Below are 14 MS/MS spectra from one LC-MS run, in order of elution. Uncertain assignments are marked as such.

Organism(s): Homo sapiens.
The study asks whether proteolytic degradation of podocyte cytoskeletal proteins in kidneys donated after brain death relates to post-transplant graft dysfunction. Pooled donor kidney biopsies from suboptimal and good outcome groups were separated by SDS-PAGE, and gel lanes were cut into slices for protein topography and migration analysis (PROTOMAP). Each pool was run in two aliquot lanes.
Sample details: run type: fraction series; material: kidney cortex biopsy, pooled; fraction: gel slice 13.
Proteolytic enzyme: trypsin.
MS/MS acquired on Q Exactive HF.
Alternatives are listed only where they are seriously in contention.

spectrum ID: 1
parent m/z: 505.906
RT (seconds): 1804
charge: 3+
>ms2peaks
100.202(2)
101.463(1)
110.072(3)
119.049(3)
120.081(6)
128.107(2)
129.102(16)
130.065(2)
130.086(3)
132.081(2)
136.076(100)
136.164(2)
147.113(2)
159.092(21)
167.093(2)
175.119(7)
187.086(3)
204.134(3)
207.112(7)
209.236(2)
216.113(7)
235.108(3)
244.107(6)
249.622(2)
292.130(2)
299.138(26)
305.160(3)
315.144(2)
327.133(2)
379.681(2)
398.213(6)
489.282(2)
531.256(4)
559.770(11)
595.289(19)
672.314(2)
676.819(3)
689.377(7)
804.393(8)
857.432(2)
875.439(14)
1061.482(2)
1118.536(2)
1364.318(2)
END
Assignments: 110.072 imm H, 129.102 y1-H2O, 130.086 y1-NH3, 136.076 imm Y, 147.113 y1, 159.092 imm W, 204.134 y2, 207.112 int YA-CO, 216.113 int GW-CO, 235.108 int YA, 244.107 int GW, 292.130 int YAG, 299.138 a2, 315.144 int AGW, 327.133 b2, 398.213 y3, 531.256 y8++, 559.770 y9++, 595.289 y10++, 676.819 y11++, 689.377 y5, 804.393 y6, 857.432 y7-H2O, 875.439 y7, 1118.536 y9
Assignment: YYAGWADKYH[Carbamidomethyl]GK
Est. probability: 75%
Also possible: nothing close

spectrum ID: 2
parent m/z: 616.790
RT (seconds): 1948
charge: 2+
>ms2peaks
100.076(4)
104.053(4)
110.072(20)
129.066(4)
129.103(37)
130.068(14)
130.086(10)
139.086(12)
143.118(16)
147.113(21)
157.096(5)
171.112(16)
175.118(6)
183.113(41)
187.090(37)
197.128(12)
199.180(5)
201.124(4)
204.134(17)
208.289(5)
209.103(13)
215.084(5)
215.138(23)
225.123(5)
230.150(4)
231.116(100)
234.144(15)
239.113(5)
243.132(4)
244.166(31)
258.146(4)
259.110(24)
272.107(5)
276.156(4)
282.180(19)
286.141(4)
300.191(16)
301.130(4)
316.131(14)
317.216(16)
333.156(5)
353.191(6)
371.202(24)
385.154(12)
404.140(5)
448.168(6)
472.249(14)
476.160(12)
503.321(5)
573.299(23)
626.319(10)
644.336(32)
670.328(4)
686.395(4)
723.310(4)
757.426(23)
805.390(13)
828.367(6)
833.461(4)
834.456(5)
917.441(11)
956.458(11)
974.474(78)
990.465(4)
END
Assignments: 100.076 a1, 104.053 imm M, 110.072 imm H, 129.103 y1-H2O, 130.086 y1-NH3, 147.113 y1, 231.116 a2, 234.144 y2, 239.113 int TH, 259.110 b2, 316.131 b3, 353.191 y3-H2O, 371.202 y3, 448.168 a4, 472.249 y4, 476.160 b4, 573.299 y5, 626.319 y6-H2O, 644.336 y6, 757.426 y7, 917.441 y8, 956.458 y9-H2O, 974.474 y9
Assignment: [Delta:H(2)C(2)]-TMGC[Carbamidomethyl]LATTHSK
Est. probability: 85%
Also possible: nothing close
Intensity explained: 54%; Protein match: 4-aminobutyrate aminotransferase, mitochondrial (ABAT, P80404); Organism: Homo sapiens

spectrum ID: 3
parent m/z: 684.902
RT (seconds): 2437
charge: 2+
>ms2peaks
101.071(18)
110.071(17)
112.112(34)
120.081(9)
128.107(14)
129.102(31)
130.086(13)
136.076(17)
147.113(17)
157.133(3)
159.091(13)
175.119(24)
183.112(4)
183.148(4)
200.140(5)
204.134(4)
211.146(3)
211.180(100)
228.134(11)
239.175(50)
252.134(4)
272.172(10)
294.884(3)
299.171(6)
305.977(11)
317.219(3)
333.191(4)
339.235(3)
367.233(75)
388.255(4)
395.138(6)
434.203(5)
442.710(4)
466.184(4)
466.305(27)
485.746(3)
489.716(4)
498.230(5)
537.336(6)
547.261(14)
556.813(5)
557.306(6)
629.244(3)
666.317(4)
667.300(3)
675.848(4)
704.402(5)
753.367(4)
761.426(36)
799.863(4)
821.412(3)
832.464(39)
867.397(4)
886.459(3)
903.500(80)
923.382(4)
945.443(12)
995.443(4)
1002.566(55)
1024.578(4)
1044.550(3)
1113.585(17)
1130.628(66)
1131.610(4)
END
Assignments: 101.071 imm Q, 175.119 y1, 200.140 int QV-CO, 211.180 a2, 228.134 int QV, 239.175 b2, 299.171 int QVA, 339.235 a3, 367.233 b3, 466.305 b4, 537.336 b5, 556.813 y11-H2O++, 557.306 y11-NH3++, 704.402 y6, 761.426 y7, 832.464 y8, 903.500 y9, 1002.566 y10, 1130.628 y11
Assignment: [Delta:H(2)C(2)]-VIQVAAGSSNLKR
Est. probability: 85%
Also possible: nothing close
Intensity explained: 64%; Protein match: Aldehyde dehydrogenase, mitochondrial (ALDH2, P05091); Organism: Homo sapiens

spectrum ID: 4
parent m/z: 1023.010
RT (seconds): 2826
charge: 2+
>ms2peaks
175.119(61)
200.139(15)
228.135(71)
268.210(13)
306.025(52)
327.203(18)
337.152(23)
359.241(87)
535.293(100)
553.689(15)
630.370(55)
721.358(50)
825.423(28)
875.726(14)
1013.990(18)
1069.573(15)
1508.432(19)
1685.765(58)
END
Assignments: 175.119 y1, 200.139 a2, 228.135 b2, 327.203 b3, 359.241 y3, 535.293 y9++, 630.370 y5, 721.358 y13++, 825.423 y7-NH3, 1013.990 prec-NH3++, 1069.573 y9, 1685.765 b15
Assignment: VQVFEGAEDNLPDRDALR isolated at M+1
Est. probability: 90%
Also possible: nothing close
Intensity explained: 81%; Protein match: Glycerate kinase (GLYCTK, Q8IVS8); Organism: Homo sapiens

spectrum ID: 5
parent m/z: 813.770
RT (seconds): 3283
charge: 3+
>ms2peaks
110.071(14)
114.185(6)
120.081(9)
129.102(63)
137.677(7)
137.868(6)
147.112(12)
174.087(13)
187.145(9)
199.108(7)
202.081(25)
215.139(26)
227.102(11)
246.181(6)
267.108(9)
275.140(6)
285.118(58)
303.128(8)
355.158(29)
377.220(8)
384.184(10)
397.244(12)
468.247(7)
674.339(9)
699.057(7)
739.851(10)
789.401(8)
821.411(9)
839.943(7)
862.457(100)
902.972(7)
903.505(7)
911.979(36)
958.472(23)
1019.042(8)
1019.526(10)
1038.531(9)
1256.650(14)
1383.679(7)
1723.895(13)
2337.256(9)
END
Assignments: 110.071 imm H, 129.102 y1-H2O, 147.112 y1, 174.087 a2, 187.145 int TL-CO, 199.108 int PE-CO, 202.081 b2, 215.139 int TL, 227.102 int PE, 246.181 y2, 275.140 a3, 285.118 b3-H2O, 303.128 b3, 355.158 int PEQ, 377.220 y3, 384.184 b4-H2O, 821.411 y7, 862.457 y15++, 902.972 y16-H2O++, 911.979 y16++, 958.472 y8, 1019.042 y18++, 1256.650 y11, 1723.895 y15
Assignment: NSTVTLVPEQIGKLHSELDMVK isolated at M+1
Est. probability: 99%
Also possible: nothing close
Intensity explained: 79%; Protein match: TOM1-like protein 1 (TOM1L1, O75674); Organism: Homo sapiens

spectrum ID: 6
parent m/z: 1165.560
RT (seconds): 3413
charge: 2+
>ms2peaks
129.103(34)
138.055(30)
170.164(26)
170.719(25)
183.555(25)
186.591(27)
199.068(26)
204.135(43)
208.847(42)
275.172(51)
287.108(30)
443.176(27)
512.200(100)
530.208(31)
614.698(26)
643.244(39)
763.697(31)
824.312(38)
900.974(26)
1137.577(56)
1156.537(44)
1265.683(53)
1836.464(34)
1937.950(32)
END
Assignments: 129.103 y1-H2O, 204.135 y2, 275.172 y3, 443.176 b4, 512.200 b5-H2O, 530.208 b5, 643.244 b6-H2O, 824.312 b7, 900.974 y15++, 1137.577 y10, 1265.683 y11
Assignment: [Acetyl]-AEAESMYQIKYEELQSLAGK
Est. probability: 40%
Also possible: nothing close

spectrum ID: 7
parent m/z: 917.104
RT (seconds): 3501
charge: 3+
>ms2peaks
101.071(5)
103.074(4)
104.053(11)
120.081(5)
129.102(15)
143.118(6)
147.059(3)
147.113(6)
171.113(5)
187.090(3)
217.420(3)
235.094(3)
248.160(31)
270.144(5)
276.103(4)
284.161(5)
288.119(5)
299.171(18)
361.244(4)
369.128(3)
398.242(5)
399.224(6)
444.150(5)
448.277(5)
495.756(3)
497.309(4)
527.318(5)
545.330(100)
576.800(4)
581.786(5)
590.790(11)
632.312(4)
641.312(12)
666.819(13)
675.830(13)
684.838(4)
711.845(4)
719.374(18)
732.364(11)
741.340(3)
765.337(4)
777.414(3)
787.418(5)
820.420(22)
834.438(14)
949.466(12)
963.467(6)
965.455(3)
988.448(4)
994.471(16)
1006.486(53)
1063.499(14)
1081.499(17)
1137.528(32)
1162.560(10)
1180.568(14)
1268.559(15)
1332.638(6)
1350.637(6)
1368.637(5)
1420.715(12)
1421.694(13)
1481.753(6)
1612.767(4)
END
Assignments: 129.102 y1-H2O, 147.113 y1, 581.786 y12-H2O++, 590.790 y12++, 632.312 y13-H2O++, 641.312 y13++, 675.830 y14-H2O++, 1162.560 y12-H2O, 1180.568 y12, 1350.637 y14-H2O, 1368.637 y14
Assignment: TGNTYSRNNVSSVSTTGTATDLESSAK isolated at M+1
Est. probability: 50%
Also possible: nothing close

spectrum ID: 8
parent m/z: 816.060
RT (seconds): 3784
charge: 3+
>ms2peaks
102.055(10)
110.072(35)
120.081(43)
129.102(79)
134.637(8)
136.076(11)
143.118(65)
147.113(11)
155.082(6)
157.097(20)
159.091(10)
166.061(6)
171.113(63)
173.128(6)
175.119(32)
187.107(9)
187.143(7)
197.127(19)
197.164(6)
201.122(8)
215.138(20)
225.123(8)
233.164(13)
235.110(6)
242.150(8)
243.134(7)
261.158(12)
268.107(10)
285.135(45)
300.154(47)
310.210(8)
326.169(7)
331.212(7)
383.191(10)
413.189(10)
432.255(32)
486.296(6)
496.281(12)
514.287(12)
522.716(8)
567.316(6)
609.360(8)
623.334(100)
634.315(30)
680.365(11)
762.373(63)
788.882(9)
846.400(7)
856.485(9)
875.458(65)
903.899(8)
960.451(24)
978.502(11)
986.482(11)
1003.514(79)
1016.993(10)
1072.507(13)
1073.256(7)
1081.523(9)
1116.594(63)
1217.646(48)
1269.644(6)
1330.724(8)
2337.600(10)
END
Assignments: 102.055 imm E, 110.072 imm H, 120.081 imm F, 175.119 y1, 285.135 b2, 413.189 b3, 623.334 y10++, 788.882 y13++, 846.400 y14++, 903.899 y15++, 960.451 y16++, 1016.993 y17++, 1072.507 y18-NH3++
Assignment: FHQLLDDESDPFDILREAER isolated at M+1
Est. probability: 85%
Also possible: nothing close
Intensity explained: 25%; Protein match: Intracellular hyaluronan-binding protein 4 (HABP4, Q5JVS0); Organism: Homo sapiens

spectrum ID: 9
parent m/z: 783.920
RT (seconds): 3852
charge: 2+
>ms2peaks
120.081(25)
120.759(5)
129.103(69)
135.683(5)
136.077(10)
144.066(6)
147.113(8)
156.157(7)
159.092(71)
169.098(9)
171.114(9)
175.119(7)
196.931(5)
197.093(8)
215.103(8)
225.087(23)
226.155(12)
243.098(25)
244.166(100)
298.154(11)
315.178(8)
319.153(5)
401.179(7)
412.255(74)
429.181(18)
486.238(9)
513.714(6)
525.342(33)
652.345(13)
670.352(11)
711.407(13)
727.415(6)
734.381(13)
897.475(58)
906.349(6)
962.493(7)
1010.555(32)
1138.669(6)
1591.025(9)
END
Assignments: 129.103 y1-H2O, 144.066 a1, 147.113 y1, 159.092 imm W, 169.098 int PA, 215.103 a2, 225.087 b2-H2O, 226.155 y2-H2O, 243.098 b2, 244.166 y2, 401.179 a3, 412.255 y4, 429.181 b3, 486.238 int IWAD, 525.342 y5, 652.345 b5-H2O, 670.352 b5, 711.407 y7, 897.475 y8, 1010.555 y9, 1138.669 y10
Assignment: [Acetyl]-EAWKIWADIPAPK
Est. probability: 85%
Also possible: nothing close
Intensity explained: 80%; Protein match: Alpha-aminoadipic semialdehyde dehydrogenase (ALDH7A1, P49419); Organism: Homo sapiens

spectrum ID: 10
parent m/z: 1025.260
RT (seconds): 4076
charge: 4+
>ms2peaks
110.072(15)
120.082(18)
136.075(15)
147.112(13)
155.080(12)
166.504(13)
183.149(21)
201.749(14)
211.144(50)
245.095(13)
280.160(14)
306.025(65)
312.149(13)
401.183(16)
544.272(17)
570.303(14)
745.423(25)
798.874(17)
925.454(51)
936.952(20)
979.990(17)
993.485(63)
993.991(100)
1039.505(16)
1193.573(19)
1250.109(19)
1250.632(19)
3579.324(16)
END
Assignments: 110.072 imm H, 120.082 imm F, 136.075 imm Y, 147.112 y1, 401.183 int PM[Oxidation]VG, 544.272 int PLFAD, 570.303 b5, 925.454 y8, 936.952 b18++, 993.485 b19++, 993.991 b19++ iso1, 1193.573 b23++, 1250.109 b24++
Assignment: AFITHGGANGIYEAIYHGIPM[Oxidation]VGIPLFADQPDNIAHMK isolated at M+3
Est. probability: 40%
Also possible: AFITHGGAN[Deamidated]GIYEAIYHGIPM[Oxidation]VGIPLFADQPDNIAHMK isolated at M+2, 10%; AFITHGGANGIYEAIYHGIPM[Oxidation]VGIPLFADQ[Deamidated]PDNIAHMK isolated at M+2, 5%
A deamidated peptide is hard to tell from a heavier isotope of the unmodified one.

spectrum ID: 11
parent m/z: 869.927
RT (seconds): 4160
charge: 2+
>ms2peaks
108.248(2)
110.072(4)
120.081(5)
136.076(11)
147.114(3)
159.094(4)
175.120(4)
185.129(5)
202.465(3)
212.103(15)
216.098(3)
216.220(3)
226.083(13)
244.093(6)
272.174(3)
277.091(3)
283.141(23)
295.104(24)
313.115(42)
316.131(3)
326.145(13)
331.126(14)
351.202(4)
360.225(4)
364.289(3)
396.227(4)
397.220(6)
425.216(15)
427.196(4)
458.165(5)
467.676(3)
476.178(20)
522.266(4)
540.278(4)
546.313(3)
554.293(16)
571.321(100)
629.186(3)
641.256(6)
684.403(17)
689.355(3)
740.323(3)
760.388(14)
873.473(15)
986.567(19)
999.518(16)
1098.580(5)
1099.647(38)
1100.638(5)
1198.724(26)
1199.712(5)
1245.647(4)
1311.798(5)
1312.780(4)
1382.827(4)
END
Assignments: 120.081 imm F, 136.076 imm Y, 147.114 y1, 159.094 imm W, 212.103 int PN, 216.098 a2, 226.083 b2-H2O, 244.093 b2, 313.115 b3-H2O, 316.131 int EW, 326.145 int PNN, 331.126 b3, 360.225 y3, 397.220 int WIP, 425.216 int PNNV, 476.178 b4-H2O, 554.293 y5-NH3, 571.321 y5, 641.256 b5, 684.403 y6, 740.323 b6, 999.518 y8, 1098.580 y9, 1245.647 y10
Assignment: [Acetyl]-NSSYFVEWIPNNVK
Est. probability: 90%
Also possible: nothing close
Intensity explained: 58%

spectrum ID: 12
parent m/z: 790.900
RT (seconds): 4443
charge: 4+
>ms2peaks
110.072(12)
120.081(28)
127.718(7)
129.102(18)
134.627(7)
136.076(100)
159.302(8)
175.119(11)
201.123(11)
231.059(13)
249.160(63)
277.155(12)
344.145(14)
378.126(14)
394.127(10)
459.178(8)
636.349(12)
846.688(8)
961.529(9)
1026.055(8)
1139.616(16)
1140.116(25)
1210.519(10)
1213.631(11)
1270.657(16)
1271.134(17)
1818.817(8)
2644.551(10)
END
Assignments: 110.072 imm H, 120.081 imm F, 129.102 y1-H2O, 136.076 imm Y, 231.059 int DD, 249.160 a2, 277.155 b2, 344.145 int DDI, 394.127 int YDD, 636.349 y5, 961.529 y17++, 1026.055 y18++, 1140.116 y20++, 1213.631 y21++, 1271.134 y22++
Assignment: LYDDIDFDIEEFAKDVGAQ[Deamidated]ILLHSHKK
Est. probability: 65%
Also possible: LYDDIDFDIEEFAKDVGAQILLHSHKK isolated at M+1, 10%
A deamidated peptide is hard to tell from a heavier isotope of the unmodified one.

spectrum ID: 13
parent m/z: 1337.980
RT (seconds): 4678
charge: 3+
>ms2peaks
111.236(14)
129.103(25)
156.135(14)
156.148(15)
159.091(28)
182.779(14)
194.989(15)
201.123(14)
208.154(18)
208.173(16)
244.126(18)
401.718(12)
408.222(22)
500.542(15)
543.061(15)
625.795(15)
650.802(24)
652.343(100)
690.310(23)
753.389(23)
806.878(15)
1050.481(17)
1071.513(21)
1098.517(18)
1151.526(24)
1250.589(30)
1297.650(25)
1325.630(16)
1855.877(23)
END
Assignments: 129.103 y1-H2O, 159.091 imm W, 201.123 a2, 408.222 y4, 625.795 y11++, 650.802 b11++, 652.343 y6, 690.310 b6, 753.389 y7, 806.878 b14++, 1050.481 y9, 1151.526 y10, 1250.589 y11, 1855.877 y16
Assignment: DLDKAM[Oxidation]YFTQALQAGTVWVNTYNIVTC[Carbamidomethyl]HTPFGGFK isolated at M+2
Est. probability: 60%
Also possible: DLDKAM[Oxidation]YFTQALQAGTVWVN[Deamidated]TYNIVTC[Carbamidomethyl]HTPFGGFK isolated at M+1, 10%; DLDKAM[Oxidation]YFTQALQAGTVWVNTYN[Deamidated]IVTC[Carbamidomethyl]HTPFGGFK isolated at M+1, 10%
A deamidated peptide is hard to tell from a heavier isotope of the unmodified one.

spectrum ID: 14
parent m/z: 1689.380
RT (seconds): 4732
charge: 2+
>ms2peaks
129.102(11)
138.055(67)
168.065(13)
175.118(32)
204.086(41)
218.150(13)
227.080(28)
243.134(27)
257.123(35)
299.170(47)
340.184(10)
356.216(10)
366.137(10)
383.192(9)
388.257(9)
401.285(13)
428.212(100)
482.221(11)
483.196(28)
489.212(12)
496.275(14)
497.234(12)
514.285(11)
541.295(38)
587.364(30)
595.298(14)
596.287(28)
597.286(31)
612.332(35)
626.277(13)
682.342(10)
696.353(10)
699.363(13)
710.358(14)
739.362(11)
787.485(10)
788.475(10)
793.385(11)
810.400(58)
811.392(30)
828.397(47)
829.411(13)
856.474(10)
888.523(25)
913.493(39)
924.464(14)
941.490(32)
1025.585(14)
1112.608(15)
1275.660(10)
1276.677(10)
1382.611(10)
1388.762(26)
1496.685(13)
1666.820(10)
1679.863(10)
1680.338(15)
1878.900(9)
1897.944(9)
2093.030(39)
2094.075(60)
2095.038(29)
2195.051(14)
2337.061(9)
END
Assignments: 175.118 y1, 243.134 int LE, 299.170 b3, 356.216 int LEI, 401.285 y3, 428.212 b4, 541.295 b5, 587.364 y4, 612.332 b6, 682.342 b7-NH3, 699.363 b7, 787.485 y6, 810.400 b8-H2O, 828.397 b8, 888.523 y7, 913.493 a9, 924.464 b9-NH3, 941.490 b9, 1025.585 y8, 1112.608 y9, 1388.762 y11, 1679.863 prec-NH3++
Assignment: NALEIASEILQTPVTEYDLYSHTSIWLLR isolated at M+2
Est. probability: 95%
Also possible: nothing close
Intensity explained: 46%; Protein match: UDP-glucuronosyltransferase 1A9 (UGT1A9, O60656); Organism: Homo sapiens